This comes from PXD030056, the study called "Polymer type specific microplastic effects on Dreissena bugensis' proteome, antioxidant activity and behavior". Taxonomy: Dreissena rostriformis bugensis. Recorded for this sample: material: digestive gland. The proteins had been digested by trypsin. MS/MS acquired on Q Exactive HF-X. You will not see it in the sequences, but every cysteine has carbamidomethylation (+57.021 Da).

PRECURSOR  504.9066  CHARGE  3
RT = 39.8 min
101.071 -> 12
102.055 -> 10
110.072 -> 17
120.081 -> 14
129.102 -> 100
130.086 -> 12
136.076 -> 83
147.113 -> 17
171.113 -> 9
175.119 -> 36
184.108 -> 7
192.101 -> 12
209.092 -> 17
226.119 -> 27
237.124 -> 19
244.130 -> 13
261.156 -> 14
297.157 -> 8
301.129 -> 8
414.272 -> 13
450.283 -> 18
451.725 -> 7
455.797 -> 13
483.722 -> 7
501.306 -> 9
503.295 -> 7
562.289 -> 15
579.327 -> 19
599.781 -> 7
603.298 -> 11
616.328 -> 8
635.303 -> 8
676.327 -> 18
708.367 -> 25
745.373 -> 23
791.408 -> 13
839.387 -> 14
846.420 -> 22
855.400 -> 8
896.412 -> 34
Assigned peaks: 175.119 y_1 +R, 450.283 y_3 +FK, 579.327 y_4 +E, 708.367 y_5 +E, 855.400 y_6 +M[+15.9949], 599.781 y_9(2+) +TNQ, 635.303 y_10(2+) +A, 244.130 b_2 +DK, 791.408 y_6-64, 483.722 y_7-17(2+), 603.298 y_10-64(2+), 226.119 b_2-18, 297.157 b_3-18, 101.071 immonium Q, 102.055 immonium E, 120.081 immonium F
Candidate: DKATNQM[+15.9949]EEFKR - secure, 99%
Formula: C62H101N19O23S
Calculated mass: 1511.7038 Da
Matched intensity: 32%
Bonds covered: 7 of 11
Protein match: Catalase (DPMN_042143, A0A9D4HWP6)
Protein positions: 5-16
Order not shown by the fragments: D1-K2, T4-Q6, F10-K11